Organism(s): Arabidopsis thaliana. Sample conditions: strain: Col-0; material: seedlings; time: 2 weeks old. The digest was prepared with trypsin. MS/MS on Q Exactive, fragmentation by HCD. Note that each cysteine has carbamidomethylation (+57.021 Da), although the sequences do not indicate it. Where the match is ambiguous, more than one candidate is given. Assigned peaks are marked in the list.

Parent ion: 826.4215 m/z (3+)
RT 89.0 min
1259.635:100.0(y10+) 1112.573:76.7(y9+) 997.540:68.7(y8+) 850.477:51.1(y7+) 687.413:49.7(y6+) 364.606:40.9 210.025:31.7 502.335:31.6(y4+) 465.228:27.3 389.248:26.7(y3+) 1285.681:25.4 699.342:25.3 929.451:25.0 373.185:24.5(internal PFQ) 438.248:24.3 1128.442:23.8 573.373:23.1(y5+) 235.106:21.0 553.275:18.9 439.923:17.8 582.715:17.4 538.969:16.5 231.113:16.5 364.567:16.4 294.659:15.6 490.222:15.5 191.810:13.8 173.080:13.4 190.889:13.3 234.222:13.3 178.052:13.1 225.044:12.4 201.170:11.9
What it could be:
  TAPASAPFQFTVFDFYNAILTR | highly likely, 90%
Chemical formula: C118H169N27O32 | Monoisotopic mass: 2476.2427 Da | Mass error: -0.0 ppm | Share of listed intensity explained: 49% | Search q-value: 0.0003 | Neutral mass: 2476.243 Da